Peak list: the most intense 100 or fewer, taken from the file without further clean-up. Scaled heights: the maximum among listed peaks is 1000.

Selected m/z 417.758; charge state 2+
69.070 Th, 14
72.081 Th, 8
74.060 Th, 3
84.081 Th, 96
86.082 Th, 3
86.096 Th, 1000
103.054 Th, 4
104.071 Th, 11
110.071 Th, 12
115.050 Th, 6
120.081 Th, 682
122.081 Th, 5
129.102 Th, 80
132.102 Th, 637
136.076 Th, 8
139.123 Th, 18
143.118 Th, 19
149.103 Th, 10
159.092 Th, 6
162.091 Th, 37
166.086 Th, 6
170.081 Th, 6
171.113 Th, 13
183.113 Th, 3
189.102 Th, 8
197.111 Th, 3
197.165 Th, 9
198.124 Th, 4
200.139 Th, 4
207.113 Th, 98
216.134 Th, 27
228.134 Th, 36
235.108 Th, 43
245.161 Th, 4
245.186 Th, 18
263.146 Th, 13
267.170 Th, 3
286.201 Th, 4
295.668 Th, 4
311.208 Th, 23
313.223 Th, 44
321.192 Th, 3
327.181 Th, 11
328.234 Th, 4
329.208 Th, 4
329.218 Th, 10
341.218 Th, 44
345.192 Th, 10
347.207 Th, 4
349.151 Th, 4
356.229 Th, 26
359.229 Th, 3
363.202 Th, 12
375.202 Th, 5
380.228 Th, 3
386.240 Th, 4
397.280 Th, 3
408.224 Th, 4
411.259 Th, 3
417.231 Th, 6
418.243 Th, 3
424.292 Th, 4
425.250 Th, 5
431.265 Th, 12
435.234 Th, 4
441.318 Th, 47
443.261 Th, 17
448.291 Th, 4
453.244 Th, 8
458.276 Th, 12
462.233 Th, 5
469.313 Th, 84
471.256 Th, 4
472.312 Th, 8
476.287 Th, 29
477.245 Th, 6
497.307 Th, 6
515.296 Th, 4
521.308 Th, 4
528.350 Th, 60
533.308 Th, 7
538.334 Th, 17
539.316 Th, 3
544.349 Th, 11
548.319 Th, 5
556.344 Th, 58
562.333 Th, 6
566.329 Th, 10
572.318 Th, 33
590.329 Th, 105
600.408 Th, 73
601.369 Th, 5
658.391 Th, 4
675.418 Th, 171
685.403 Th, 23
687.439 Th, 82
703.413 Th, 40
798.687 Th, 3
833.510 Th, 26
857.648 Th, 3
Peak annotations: 132.102 -> y1 +L, 245.186 -> y2 +I, 359.229 -> y4 +GG, 472.312 -> y5 +I, 600.408 -> y6 +K, 687.439 -> y7 +S, 235.108 -> b2 +FS, 363.202 -> b3 +K, 476.287 -> b4 +I, 533.308 -> b5 +G, 590.329 -> b6 +G, 295.668 -> b6++, 703.413 -> b7 +I, 341.218 -> y4-H2O, 345.192 -> b3-H2O, 458.276 -> b4-H2O, 515.296 -> b5-H2O, 572.318 -> b6-H2O, 685.403 -> b7-H2O, 207.113 -> a2, 448.291 -> a4, 562.333 -> a6, 675.418 -> a7, 115.050 -> internal-GG, 143.118 -> internal-IG-CO, 171.113 -> internal-IG, 198.124 -> internal-SK-H2O, 216.134 -> internal-SK, 228.134 -> internal-IGG, 311.208 -> internal-SKI-H2O, 329.218 -> internal-SKI, 356.229 -> internal-KIGG, 386.240 -> internal-SKIG, 84.081 -> immonium K-NH3, 86.096 -> immonium L/I, 120.081 -> immonium F
Matches:
- FSKIGGIL (99%)
Mods: none; Formula: C40H67N9O10; Monoisotopic mass: 833.5011 Da; Bond coverage: 7 of 7; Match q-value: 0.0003; Observed mass: 833.501 Da; Stretches of unproven order: none

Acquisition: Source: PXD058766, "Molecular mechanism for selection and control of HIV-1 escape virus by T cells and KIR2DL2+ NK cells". Species listed for the study: Homo sapiens and Human immunodeficiency virus 1. These are peptides measured without any protease digest. These spectra were measured on Q Exactive HF.